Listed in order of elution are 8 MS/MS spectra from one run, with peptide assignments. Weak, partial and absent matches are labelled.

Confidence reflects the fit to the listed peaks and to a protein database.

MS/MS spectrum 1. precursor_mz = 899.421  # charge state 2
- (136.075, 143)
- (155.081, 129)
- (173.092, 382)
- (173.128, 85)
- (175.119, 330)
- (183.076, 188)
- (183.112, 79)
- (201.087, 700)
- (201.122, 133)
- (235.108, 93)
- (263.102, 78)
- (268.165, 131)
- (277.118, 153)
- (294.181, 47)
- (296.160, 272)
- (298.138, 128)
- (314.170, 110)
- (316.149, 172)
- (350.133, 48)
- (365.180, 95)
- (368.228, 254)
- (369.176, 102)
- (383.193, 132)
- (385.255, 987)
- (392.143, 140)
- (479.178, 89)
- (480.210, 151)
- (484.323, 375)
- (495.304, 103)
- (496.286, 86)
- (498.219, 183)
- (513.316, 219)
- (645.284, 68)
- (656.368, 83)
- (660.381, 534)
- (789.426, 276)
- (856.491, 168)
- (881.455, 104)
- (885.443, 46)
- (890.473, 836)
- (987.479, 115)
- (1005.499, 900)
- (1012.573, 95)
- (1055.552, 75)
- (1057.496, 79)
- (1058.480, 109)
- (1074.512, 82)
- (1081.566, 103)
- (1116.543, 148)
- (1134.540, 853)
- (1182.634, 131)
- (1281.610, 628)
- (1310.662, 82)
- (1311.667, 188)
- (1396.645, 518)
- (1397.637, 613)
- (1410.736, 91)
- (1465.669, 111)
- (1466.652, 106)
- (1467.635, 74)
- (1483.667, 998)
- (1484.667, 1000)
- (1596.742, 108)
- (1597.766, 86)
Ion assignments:
1484.667 → y12 isotope
1483.667 → y12
385.255 → y3
1005.499 → y8
1134.540 → y9
890.473 → y7
201.087 → b2
1281.610 → y10
1397.637 → y11 isotope
660.381 → y5
1396.645 → y11
173.092 → a2
175.119 → y1
789.426 → y6
296.160 → b3-H2O
368.228 → y3-NH3
513.316 → y4
183.076 → b2-H2O
498.219 → b5-H2O
316.149 → internal LSD
277.118 → internal FE
392.143 → internal DFE
201.122 → internal LS
383.193 → b4-H2O
298.138 → internal LSD-H2O
987.479 → y8-H2O
1465.669 → y12-H2O
314.170 → b3
1596.742 → y13
1466.652 → y12-NH3
495.304 → y4-H2O
235.108 → internal DF-CO
479.178 → internal SDFE
496.286 → y4-NH3
173.128 → internal LS-CO
183.112 → internal LS-H2O
263.102 → internal DF
645.284 → b6-H2O
350.133 → internal SDF
Peptide call: EALSDFEDTEFQPLR isolated at M+1 (secure)
Chemical formula: C79H117N19O29
Order not shown by the fragments: E1-A2, P13-L14

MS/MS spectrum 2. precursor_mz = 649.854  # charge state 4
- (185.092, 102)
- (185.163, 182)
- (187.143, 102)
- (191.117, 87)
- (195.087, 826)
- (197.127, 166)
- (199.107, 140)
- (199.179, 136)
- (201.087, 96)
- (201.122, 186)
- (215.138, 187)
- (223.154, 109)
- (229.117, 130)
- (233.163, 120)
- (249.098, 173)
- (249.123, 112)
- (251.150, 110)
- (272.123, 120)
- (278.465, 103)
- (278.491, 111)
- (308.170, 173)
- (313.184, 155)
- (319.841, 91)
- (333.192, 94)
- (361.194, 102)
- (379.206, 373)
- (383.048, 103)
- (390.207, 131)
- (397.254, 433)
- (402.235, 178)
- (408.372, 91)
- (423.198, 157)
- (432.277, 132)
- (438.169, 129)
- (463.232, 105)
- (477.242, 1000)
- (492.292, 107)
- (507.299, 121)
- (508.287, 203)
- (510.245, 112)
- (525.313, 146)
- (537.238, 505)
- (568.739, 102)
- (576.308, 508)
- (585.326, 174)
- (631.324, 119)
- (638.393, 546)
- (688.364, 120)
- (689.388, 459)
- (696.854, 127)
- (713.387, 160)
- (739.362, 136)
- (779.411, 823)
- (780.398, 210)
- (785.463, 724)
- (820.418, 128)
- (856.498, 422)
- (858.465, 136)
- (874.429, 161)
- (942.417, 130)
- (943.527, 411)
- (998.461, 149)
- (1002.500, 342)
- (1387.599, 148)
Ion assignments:
195.087 → b2
779.411 → b7
785.463 → y6
638.393 → y5
397.254 → y3
856.498 → y7
943.527 → y8
379.206 → internal LQH
508.287 → y4-NH3
402.235 → b11+++
308.170 → b3
423.198 → b4
313.184 → internal PSK
525.313 → y4
390.207 → b7++
507.299 → y4-H2O
492.292 → internal LQHI
Peptide call: GHLDKLDPSKITAFESAFLQHIK isolated at M+1 (secure)
Chemical formula: C119H187N31O34
Order not shown by the fragments: G1-H2, K5-D7, P8-I11, T12-E15, H21-K23

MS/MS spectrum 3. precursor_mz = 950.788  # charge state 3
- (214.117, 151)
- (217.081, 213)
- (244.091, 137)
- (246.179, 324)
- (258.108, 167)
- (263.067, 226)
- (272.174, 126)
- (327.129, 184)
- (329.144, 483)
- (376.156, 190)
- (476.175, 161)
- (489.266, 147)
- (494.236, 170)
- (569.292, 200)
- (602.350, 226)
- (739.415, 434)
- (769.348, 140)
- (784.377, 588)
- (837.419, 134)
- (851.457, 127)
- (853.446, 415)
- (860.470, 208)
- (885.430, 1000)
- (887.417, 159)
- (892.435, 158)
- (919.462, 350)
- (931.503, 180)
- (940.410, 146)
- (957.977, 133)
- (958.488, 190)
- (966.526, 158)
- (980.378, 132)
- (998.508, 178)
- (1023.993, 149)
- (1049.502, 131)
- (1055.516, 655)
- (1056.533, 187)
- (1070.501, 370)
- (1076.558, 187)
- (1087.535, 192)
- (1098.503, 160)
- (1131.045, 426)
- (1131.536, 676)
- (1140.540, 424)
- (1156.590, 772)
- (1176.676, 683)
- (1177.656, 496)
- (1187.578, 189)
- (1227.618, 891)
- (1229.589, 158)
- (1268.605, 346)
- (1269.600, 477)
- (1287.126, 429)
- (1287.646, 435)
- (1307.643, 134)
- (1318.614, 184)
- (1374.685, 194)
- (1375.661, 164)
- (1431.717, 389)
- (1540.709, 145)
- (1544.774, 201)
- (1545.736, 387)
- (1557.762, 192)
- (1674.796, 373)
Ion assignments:
1176.676 → y10
329.144 → b3
739.415 → y6
1131.045 → y19++
853.446 → y7
246.179 → y2
602.350 → y5
1087.535 → y18++
1187.578 → y20++
1318.614 → y22++
494.236 → internal IQDH
476.175 → b4
892.435 → y15-NH3++
966.526 → y8
214.117 → b2
489.266 → y4
Peptide call: NVDM[Oxidation]LSEMIQDHDEPILNHLQDVK isolated at M+1 (secure)
Chemical formula: C120H193N33O43S2
Order not shown by the fragments: N1-V2, E7-E14, P15-I16, Q21-D22, V23-K24

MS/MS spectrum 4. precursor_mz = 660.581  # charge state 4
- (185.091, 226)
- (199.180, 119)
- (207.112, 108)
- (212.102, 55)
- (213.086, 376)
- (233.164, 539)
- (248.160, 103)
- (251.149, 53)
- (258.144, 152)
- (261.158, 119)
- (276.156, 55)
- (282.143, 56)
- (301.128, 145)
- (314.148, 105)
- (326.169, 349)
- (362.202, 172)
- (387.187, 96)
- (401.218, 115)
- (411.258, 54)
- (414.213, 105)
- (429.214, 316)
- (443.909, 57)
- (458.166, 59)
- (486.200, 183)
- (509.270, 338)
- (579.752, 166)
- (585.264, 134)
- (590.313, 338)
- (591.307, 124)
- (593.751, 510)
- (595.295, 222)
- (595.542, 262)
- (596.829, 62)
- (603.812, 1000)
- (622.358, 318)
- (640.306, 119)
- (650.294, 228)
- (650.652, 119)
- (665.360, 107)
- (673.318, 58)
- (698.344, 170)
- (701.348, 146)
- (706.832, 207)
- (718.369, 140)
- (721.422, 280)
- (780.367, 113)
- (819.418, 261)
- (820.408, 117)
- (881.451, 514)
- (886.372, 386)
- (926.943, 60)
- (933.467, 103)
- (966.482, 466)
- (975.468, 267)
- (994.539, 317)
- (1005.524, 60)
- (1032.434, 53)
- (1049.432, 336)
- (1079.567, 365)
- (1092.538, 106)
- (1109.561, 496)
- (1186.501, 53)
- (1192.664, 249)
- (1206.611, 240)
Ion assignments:
233.164 → a2
966.482 → y8
1079.567 → y9
590.313 → y5
429.214 → internal PPSF
975.468 → y16++
819.418 → y7
258.144 → y2-H2O
701.348 → y6-NH3
718.369 → y6
261.158 → b2
650.652 → y16+++
640.306 → internal PPSFPN
780.367 → b13++
665.360 → y11++
414.213 → internal YHL
387.187 → y3-H2O
596.829 → y10++
926.943 → y15++
458.166 → internal PNMD
443.909 → y11+++
282.143 → internal PPS
276.156 → y2
Peptide call: FIPPSFPNMDYHLIFTQGKEEK isolated at M+1 (secure)
Chemical formula: C124H180N28O34S
Order not shown by the fragments: F1-I2, P3-F6, N8-Y11, G18-E20, E21-K22

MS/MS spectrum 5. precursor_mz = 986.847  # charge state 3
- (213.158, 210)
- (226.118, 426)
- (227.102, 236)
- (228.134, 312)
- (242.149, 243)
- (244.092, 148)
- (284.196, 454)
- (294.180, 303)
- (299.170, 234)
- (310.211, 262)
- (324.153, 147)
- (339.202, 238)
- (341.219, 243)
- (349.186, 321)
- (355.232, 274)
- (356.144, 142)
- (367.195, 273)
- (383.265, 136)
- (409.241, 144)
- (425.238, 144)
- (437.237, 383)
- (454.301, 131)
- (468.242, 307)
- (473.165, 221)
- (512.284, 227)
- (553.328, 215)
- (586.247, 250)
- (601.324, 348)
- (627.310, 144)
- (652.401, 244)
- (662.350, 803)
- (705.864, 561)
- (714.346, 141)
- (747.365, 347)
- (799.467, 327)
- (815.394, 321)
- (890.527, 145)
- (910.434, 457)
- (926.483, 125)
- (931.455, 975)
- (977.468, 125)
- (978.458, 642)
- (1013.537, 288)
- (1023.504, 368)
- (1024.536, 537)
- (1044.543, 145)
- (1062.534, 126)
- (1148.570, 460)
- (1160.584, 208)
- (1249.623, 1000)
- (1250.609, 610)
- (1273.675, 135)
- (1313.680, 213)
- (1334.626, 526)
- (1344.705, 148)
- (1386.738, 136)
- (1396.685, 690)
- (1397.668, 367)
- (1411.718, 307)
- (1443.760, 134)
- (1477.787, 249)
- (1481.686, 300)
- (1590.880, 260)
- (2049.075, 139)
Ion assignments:
978.458 → y8
1334.626 → y12
1148.570 → y10
284.196 → b3
437.237 → internal PPEI
815.394 → y7
294.180 → y2
1481.686 → y13
242.149 → internal GAL
512.284 → y4
244.092 → internal GEG
324.153 → internal PPE
890.527 → b9
627.310 → y5
714.346 → y6
383.265 → b4
454.301 → b5
Peptide call: GLLVAPPEIPM[Oxidation]TGALFGEGLYTSDAFFK isolated at M+1 (probable)
Chemical formula: C139H209N29O40S
Order not shown by the fragments: G1-L3, P6-I9, P10-L15, G17-E18, G19-L20, A25-F26, F27-K28

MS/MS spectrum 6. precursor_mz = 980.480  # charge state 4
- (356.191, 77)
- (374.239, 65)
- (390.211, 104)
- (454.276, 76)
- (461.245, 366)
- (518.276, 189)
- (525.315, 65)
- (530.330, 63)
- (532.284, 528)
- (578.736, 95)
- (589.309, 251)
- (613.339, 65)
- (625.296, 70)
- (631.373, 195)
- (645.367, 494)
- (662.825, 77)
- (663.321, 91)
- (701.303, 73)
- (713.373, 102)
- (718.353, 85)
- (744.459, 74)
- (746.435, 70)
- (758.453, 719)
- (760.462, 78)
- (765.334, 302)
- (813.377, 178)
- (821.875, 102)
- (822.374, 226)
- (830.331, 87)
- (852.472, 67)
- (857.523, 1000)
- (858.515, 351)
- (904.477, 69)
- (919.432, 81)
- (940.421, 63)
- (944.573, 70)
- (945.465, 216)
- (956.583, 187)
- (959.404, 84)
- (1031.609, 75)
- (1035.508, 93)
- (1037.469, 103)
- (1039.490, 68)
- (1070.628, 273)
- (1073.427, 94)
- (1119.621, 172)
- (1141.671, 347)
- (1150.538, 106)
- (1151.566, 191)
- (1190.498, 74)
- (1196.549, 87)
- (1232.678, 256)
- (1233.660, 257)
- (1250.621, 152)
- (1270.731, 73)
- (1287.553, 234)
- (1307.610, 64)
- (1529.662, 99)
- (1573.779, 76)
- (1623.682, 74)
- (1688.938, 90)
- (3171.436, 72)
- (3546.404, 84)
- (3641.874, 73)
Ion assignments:
857.523 → y8
758.453 → y7
532.284 → y5
645.367 → y6
461.245 → y4
1141.671 → y11
765.334 → b14++
1070.628 → y10
1287.553 → b12
822.374 → b15++ isotope
956.583 → y9
813.377 → b15-NH3++
390.211 → y3
821.875 → b15++
1529.662 → b14
578.736 → b11-H2O++
1073.427 → b10
830.331 → b8
919.432 → b17-NH3++
356.191 → internal LNQ
701.303 → b13++
Peptide call: SFGGHSEQENTLNQLLVEMDGFNTQANVVILAATNR isolated at M+1 (uncertain); else SFGGHSEQENTLNQLLVEMDGFN[Deamidated]TQANVVILAATNR (outside chance); else SFGGHSEQENTLNQLLVEMDGFNTQ[Deamidated]ANVVILAATNR (outside chance)
Deamidation and a 13C precursor both add about 1 Da.

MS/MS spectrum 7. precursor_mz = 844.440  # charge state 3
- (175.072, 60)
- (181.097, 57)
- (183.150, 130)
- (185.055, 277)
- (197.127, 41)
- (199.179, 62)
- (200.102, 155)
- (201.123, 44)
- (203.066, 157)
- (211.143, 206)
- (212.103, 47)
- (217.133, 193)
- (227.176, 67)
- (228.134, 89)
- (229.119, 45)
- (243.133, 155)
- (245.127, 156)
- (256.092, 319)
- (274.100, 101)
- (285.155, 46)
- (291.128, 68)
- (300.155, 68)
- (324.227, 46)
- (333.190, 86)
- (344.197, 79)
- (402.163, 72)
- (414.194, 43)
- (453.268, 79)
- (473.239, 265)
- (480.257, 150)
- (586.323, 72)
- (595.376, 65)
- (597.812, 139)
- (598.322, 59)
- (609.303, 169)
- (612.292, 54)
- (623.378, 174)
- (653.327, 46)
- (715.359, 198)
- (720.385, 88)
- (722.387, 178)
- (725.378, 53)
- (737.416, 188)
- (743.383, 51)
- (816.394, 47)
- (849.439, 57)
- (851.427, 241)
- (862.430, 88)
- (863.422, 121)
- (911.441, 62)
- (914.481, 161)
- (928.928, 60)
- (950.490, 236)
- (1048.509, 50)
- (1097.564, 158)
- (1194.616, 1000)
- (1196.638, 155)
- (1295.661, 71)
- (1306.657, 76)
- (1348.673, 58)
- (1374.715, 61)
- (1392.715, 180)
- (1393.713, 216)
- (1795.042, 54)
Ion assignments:
1194.616 → y9
256.092 → b3-H2O
185.055 → b2-H2O
473.239 → internal PFVE
851.427 → y6
950.490 → y7
1393.713 → y11 isotope
211.143 → internal PL
715.359 → internal PFVEIE
217.133 → internal PF-CO
1392.715 → y11
722.387 → y5
623.378 → internal PLLEGL
609.303 → y4
1097.564 → y8
203.066 → b2
245.127 → internal PF
243.133 → internal LE
200.102 → internal AQ
480.257 → y3
597.812 → y9++
183.150 → internal PL-CO
274.100 → b3
228.134 → internal LN
333.190 → y2
453.268 → internal PLLE
344.197 → internal PFV
586.323 → internal PFVEI
402.163 → b4
1295.661 → y10
300.155 → internal LEG
227.176 → internal LL
911.441 → b9
199.179 → internal LL-CO
1374.715 → y11-H2O
175.072 → a2
612.292 → b6
725.378 → b7
212.103 → internal NP
285.155 → internal GLN
324.227 → internal PLL
229.119 → internal VE
201.123 → internal VE-CO
414.194 → internal EGLN
Peptide call: DSAQPLLEGLNPTPFVEIEFWK isolated at M+1 (probable)
Chemical formula: C119H176N26O35
Order not shown by the fragments: D1-S2, P5-L6, E8-G9, L10-N11, W21-K22

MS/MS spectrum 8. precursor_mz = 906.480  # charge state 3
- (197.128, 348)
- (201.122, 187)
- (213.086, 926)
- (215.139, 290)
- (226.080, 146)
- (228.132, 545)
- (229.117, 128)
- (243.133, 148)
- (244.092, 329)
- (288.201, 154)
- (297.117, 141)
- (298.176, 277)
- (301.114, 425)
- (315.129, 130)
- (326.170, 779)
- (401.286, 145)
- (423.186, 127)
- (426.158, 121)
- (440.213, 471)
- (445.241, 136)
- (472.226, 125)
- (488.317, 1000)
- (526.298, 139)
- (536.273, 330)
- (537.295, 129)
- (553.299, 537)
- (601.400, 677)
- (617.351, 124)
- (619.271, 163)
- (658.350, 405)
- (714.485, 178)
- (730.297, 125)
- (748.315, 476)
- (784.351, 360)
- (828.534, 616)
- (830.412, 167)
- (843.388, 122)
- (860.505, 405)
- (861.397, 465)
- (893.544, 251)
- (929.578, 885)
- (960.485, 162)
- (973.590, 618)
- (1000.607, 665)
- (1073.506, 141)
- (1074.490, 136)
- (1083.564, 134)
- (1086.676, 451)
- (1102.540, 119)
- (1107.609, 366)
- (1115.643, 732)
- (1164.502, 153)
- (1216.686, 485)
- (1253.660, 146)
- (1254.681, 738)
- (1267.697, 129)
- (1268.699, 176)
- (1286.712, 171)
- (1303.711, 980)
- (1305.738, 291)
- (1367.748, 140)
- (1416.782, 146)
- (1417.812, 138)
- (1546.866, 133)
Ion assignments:
488.317 → y4
1303.711 → y12
213.086 → internal PD
929.578 → y8
326.170 → internal PDI
1115.643 → y10
601.400 → y5
1000.607 → y9
828.534 → y7
228.132 → b2
553.299 → b5
1216.686 → y11
440.213 → b4
536.273 → b5-NH3
215.139 → internal EL-CO
201.122 → internal LS
714.485 → y6
1286.712 → y12-NH3
619.271 → internal PGSFTE
288.201 → y2
243.133 → internal EL
1416.782 → y13
401.286 → y3
229.117 → internal DI
423.186 → b4-NH3
Peptide call: LNPDIPGSFTEELSTDATNILSIIR isolated at M+1 (secure)
Chemical formula: C119H194N30O42
Order not shown by the fragments: L1-N2, P3-D4, P6-E12, I24-R25

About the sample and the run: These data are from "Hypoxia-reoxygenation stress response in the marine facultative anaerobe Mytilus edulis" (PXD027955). Sampled organism(s): Mytilus edulis. Conditions of this sample: material: digestive gland mitochondria; extract: phosphoprotein enrichment; treatment: hypoxia-reoxygenation (10 min anoxia, 15 min reoxygenation). Protein cleavage by trypsin. The instrument used was Q Exactive.